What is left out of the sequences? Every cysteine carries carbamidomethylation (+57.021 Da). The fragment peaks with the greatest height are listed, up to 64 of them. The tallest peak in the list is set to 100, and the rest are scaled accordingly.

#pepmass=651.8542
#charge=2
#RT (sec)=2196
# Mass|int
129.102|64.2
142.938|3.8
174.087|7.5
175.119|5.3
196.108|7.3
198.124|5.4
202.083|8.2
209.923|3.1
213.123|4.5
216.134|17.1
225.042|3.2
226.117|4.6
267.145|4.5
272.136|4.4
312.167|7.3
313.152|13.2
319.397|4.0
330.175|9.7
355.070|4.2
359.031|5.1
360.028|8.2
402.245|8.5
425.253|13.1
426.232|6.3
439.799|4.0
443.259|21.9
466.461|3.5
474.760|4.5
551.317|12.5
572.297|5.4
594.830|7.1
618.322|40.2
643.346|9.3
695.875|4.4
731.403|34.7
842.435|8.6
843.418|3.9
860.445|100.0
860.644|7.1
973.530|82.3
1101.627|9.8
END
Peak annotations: 174.09 a2, 175.12 y1, 198.12 internal SK-H2O, 202.08 b2, 216.13 internal SK, 272.14 y2-NH3, 312.17 b3-H2O, 313.15 b3-NH3, 330.18 b3, 402.25 y3, 425.25 b4-H2O, 426.23 b4-NH3, 443.26 b4, 551.32 y9^2, 572.30 b5, 594.83 y10^2, 618.32 y5, 643.35 prec-NH3^2, 731.40 y6, 842.44 y7-H2O, 843.42 y7-NH3, 860.45 y7, 973.53 y8, 1101.63 y9
Candidate sequences:
- NSKIEISELNR - high
Error: -0.1 ppm
Bonds covered: 8 of 10
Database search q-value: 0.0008
Protein match: Keratin, type II cytoskeletal 1 (KRT1, P04264)
Position in protein: 393-403
Neutral mass: 1301.694 Da
Order not shown by the fragments: S7-E8, L9-N10

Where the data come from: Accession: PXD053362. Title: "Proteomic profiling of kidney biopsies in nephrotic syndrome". The sample was prepared from Homo sapiens. Recorded for this sample: material: laser-microdissected kidney biopsy tissue (FFPE); clinical group: idiopathic nephrotic syndrome. Proteins were proteolysed with trypsin. Instrument: Orbitrap Exploris 480 (fragmentation by HCD).